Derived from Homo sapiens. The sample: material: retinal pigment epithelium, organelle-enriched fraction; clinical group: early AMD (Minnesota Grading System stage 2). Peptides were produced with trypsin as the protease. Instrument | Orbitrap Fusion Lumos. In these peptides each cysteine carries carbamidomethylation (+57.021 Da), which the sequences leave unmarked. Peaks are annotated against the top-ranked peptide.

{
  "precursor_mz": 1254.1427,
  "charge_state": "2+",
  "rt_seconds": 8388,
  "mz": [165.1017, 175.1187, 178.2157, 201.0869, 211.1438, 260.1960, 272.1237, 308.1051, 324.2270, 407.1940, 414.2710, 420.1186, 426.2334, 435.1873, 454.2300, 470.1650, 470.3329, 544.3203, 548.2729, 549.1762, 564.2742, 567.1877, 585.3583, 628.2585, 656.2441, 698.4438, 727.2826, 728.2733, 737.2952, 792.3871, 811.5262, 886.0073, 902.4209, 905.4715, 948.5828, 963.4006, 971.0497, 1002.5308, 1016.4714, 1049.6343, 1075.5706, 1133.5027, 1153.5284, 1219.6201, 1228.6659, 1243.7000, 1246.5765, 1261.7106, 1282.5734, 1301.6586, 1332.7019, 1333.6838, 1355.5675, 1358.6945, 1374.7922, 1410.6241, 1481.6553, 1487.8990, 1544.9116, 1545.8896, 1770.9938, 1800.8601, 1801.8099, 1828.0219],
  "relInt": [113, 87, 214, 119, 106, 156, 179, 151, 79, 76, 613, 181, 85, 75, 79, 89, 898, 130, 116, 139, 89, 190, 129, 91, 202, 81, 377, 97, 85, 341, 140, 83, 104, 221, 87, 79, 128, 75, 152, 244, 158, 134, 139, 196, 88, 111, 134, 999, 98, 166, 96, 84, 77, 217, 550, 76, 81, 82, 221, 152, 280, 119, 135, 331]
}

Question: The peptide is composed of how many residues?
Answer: Its length is 23 residues.

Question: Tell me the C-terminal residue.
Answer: Lysine, i.e. K.

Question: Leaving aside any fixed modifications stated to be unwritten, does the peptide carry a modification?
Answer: No, none to report.

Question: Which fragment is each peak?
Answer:
internal LP 211.1438
y2 260.1960
b2 308.1051
internal ILP 324.2270
internal CSGD 420.1186
y4 470.3329
b5-H2O 549.1762
internal PDTHL 564.2742
b5 567.1877
y5 585.3583
y6 698.4438
b7 737.2952
y7 811.5262
y16(2+) 886.0073
y8 948.5828
b9 963.4006
y18(2+) 971.0497
y9 1049.6343
b11 1133.5027
y11-H2O 1243.7000
b12 1246.5765
y11 1261.7106
y12 1374.7922
y13 1487.8990
y14 1544.9116
y16 1770.9938
y17 1828.0219

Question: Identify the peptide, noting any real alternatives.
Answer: FCSGDLGPEGILPDTHLLDPLLK
How sure: firm

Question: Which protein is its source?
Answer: Long-chain fatty acid transport protein 1 (SLC27A1, Q6PCB7), residues 203 to 225.

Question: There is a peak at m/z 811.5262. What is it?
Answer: m/z 811.5262 is identified as y7, representing the last 7 residues (LLDPLLK), charge 1+.